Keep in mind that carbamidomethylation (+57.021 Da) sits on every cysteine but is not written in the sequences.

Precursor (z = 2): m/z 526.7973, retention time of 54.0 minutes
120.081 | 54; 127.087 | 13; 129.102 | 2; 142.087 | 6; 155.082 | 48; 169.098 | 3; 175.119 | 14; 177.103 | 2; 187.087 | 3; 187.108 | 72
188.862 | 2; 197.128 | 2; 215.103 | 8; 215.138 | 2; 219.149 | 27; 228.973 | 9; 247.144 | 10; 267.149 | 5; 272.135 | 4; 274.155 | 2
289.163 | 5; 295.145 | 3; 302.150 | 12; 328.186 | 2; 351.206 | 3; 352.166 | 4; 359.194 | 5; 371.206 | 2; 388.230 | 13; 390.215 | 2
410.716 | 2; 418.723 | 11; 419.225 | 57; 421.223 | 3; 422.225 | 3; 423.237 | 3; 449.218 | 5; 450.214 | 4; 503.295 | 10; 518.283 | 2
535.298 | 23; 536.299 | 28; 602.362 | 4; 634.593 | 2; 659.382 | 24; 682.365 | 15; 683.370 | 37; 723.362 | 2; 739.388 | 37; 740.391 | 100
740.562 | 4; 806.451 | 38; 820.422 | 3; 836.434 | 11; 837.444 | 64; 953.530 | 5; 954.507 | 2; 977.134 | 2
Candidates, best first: {"VFFGVLNTR": "high, 95%"}
Modified residues: none; Chemical formula: C50H77N13O12; Error: -1.3 ppm; Intensity explained: 23%; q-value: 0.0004; Precursor neutral mass: 1051.580 Da
Identified fragments:
immonium F	120.08
y1	175.12
a2	219.15
b2	247.14
FFG internal	352.17
y3	390.22
y4	503.30
p-NH3^2+	518.28
y5	602.36
y6	659.38
y7	806.45
y8	953.53
Looks chimeric with: DVPGFFVNR/2 at m/z 525.77, with b2 215.10, y2 289.16, y3 388.23, y4 535.30, y5 682.37, y6 739.39

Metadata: Recorded for this sample: organism: Metallosphaera javensis; material: whole cells; treatment: none (host monoculture). Enzyme: trypsin. Instrument: Orbitrap Exploris 480, HCD.